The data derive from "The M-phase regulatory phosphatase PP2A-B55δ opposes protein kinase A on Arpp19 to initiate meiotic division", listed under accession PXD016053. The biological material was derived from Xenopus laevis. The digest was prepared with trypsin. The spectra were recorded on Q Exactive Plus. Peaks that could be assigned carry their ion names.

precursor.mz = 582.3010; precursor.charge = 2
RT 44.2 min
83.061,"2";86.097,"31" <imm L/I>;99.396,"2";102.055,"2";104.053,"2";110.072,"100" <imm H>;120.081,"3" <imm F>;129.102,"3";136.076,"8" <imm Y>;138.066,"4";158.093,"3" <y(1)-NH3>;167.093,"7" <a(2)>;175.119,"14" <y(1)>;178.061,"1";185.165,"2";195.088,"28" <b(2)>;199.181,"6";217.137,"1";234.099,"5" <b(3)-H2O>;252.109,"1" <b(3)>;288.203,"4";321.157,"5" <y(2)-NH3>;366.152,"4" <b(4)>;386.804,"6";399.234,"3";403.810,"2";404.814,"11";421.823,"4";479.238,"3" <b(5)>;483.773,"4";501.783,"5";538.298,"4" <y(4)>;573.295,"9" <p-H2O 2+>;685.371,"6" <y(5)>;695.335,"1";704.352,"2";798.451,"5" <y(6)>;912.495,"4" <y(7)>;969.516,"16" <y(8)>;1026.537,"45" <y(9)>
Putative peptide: HGGNLFSLYR
Certainty: 99%
Precursor mass error: -0.8 ppm; Explained intensity: 82%; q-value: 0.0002; Precursor neutral mass: 1162.587 Da